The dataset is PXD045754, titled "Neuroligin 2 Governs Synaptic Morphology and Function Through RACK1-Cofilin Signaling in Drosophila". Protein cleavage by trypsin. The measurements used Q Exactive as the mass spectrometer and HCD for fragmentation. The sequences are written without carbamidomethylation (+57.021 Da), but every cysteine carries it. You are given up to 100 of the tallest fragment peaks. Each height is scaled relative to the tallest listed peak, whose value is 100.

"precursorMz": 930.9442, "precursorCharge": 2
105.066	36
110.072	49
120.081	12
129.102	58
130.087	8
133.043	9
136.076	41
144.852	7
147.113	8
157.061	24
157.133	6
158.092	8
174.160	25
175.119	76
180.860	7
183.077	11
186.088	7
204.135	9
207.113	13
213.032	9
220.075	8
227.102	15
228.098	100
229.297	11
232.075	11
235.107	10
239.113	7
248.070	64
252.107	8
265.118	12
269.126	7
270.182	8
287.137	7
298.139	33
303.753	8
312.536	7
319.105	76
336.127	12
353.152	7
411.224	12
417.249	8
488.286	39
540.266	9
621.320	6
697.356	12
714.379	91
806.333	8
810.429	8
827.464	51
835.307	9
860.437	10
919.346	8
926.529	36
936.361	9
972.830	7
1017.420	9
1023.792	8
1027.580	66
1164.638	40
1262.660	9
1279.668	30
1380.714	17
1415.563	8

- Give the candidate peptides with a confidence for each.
  SCAYTNHTVLPEALER 90%

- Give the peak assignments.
  110.072 → immonium H
133.043 → immonium C(cam)
136.076 → immonium Y
158.092 → y1-NH3
175.119 → y1
207.113 → internal-AY-CO
220.075 → a2
227.102 → internal-PE
232.075 → internal-CA
235.107 → internal-AY
239.113 → internal-HT
248.070 → b2
252.107 → internal-NH
265.118 → internal-YT
287.137 → y2-NH3
298.139 → internal-PEA
319.105 → b3
411.224 → internal-LPEA
417.249 → y3
488.286 → y4
540.266 → internal-PEALE
697.356 → y6-NH3
714.379 → y6
810.429 → y7-NH3
827.464 → y7
926.529 → y8
1017.420 → b9-NH3
1027.580 → y9
1164.638 → y10

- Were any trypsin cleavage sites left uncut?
  No site was missed.